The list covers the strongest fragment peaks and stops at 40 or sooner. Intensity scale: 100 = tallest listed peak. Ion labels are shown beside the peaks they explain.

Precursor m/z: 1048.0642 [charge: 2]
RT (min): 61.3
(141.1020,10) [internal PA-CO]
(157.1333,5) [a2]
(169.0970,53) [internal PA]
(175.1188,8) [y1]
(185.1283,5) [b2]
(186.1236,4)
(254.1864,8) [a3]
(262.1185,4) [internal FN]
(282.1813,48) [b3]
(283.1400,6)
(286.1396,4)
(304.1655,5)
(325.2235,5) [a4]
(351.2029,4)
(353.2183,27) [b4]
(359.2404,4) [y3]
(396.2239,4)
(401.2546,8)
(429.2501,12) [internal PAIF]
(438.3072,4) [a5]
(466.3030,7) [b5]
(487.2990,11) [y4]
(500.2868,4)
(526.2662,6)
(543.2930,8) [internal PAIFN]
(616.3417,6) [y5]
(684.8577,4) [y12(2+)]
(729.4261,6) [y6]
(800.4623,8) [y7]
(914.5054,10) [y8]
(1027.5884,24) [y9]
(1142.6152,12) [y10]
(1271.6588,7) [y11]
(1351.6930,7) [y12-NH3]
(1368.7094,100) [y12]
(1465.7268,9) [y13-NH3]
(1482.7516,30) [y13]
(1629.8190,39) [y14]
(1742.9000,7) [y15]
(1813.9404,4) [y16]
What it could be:
  ALPAIFNPEDLNALEQALR [99%]
Mods: none
Molecular formula: C94H151N25O29
Theoretical neutral mass: 2094.1110 Da
Intensity explained: 92%
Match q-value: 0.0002
Order not fixed by the main ion series: A1-L2, A17-L18

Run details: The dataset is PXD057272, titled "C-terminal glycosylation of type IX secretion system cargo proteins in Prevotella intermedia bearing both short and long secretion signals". Sample species: Prevotella intermedia ATCC 25611 = DSM 20706. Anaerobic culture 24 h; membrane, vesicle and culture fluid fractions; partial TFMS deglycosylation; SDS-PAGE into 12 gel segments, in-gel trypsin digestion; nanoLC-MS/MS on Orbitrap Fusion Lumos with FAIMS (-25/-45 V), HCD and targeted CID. Digestion enzyme: trypsin. For these measurements the instrument was Orbitrap Fusion Lumos.